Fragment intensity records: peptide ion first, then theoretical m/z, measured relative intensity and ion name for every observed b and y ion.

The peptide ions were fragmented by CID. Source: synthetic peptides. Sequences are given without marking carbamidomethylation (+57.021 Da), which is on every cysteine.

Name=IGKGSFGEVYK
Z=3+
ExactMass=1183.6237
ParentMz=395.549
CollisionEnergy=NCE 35
m/z;Abund;assignment
147.113;2;y1
150.108;1;b3^2
171.113;1;b2
205.126;1;y3^2
222.134;1;b5^2
269.647;1;y4^2
295.668;2;b6^2
298.158;2;y5^2
299.208;1;b3
310.176;9;y2
324.179;1;b7^2
356.229;1;b4
371.692;2;y6^2
409.245;8;y3
415.208;1;y7^2
438.235;2;b9^2
443.719;2;y8^2
507.766;5;y9^2
519.766;1;b10^2
536.277;100;y10^2
538.287;4;y4
590.330;3;b6
595.309;10;y5
647.351;1;b7
742.377;1;y6
776.394;1;b8
829.409;1;y7
875.462;1;b9
886.430;1;y8

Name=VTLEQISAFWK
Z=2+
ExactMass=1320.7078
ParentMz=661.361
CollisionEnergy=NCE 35
m/z;Abund;assignment
314.207;2;b3
319.668;1;y5^2
333.192;27;y2
376.211;1;y6^2
440.240;4;y7^2
443.250;17;b4
480.261;38;y3
504.761;1;y8^2
551.298;41;y4
561.303;30;y9^2
571.309;18;b5
611.827;7;y10^2
638.330;100;y5
684.393;30;b6
751.414;54;y6
771.425;12;b7
842.462;13;b8
879.472;67;y7
989.530;17;b9
1008.515;53;y8
1121.599;53;y9
1175.609;18;b10
1222.647;5;y10

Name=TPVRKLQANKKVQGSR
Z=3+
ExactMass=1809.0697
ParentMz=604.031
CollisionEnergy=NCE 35
m/z;Abund;assignment
175.119;1;y1
199.108;1;b2
224.119;1;y4^2
262.151;1;y2
291.690;1;b5^2
298.176;1;b3
319.172;7;y3
337.701;10;y6^2
348.232;1;b6^2
401.748;10;y7^2
412.261;2;b7^2
447.231;30;y4
454.277;4;b4
458.770;6;y8^2
494.288;7;y9^2
504.801;7;b9^2
546.299;100;y5
558.318;6;y10^2
568.849;65;b10^2
582.372;6;b5
614.860;6;y11^2
632.896;35;b11^2
674.394;84;y6
678.907;10;y12^2
682.430;15;b12^2
695.456;7;b6
746.460;9;b13^2
756.958;3;y13^2
774.970;2;b14^2
802.489;15;y7
806.492;8;y14^2
818.486;10;b15^2
823.515;11;b7
855.018;2;y15^2
894.552;9;b8
916.532;7;y8
987.569;4;y9
1008.595;8;b9
1115.628;1;y10
1136.690;5;b10

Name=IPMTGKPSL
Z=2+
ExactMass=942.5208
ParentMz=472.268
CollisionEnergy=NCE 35
m/z;Abund;assignment
211.144;3;b2
219.134;1;y2
251.155;1;y5^2
316.187;2;y3
342.185;2;b3
363.204;1;b7^2
367.199;3;y7^2
406.720;17;b8^2
415.726;100;y8^2
443.232;2;b4
444.282;1;y4
500.254;1;b5
501.303;5;y5
602.351;13;y6
628.349;1;b6
725.401;1;b7
733.391;14;y7
812.433;1;b8
830.444;5;y8